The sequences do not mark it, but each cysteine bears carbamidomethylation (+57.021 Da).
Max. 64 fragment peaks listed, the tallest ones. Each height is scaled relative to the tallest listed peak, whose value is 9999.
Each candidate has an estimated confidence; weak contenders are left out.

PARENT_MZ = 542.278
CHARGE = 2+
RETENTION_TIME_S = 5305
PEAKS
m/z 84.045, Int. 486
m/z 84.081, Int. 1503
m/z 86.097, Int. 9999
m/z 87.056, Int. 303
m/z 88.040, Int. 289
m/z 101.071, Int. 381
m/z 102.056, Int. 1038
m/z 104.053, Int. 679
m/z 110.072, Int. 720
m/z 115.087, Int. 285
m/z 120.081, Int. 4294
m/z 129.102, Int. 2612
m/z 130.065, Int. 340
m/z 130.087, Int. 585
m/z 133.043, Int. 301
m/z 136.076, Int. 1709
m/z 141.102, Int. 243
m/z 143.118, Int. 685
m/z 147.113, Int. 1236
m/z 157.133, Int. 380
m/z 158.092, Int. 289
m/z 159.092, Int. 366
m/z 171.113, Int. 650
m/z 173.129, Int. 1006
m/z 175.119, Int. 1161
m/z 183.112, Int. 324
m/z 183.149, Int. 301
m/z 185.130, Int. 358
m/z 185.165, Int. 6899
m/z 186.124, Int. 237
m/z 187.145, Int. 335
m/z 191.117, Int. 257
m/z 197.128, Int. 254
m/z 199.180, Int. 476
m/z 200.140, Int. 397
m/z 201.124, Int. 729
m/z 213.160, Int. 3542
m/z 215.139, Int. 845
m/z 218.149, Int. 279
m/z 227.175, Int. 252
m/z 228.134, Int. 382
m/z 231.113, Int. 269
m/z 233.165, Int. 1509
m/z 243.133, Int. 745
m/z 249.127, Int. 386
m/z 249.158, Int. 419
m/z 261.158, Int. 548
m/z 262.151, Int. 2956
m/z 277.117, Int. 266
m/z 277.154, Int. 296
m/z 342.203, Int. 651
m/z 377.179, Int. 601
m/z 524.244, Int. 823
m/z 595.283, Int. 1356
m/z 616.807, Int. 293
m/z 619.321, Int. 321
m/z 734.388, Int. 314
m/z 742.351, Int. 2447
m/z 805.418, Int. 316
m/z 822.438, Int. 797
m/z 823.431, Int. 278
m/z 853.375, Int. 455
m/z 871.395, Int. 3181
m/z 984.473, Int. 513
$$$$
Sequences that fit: {"VLEFAFDSR": 0.99}
Matched intensity: 63%; Precursor neutral mass: 1082.541 Da
Annotation:
86.10: imm(L/I)
185.17: a(2)
120.08: imm(F)
213.16: b(2)
871.40: y(7)
262.15: y(2)
742.35: y(6)
595.28: y(5)
175.12: y(1)
102.06: imm(E)
215.14: internal LE-CO
524.24: y(4)
243.13: internal LE
342.20: b(3)
377.18: y(3)
984.47: y(8)
84.05: imm(E-H2O)
158.09: y(1)-NH3
88.04: imm(D)
277.12: internal EF

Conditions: Digest: trypsin.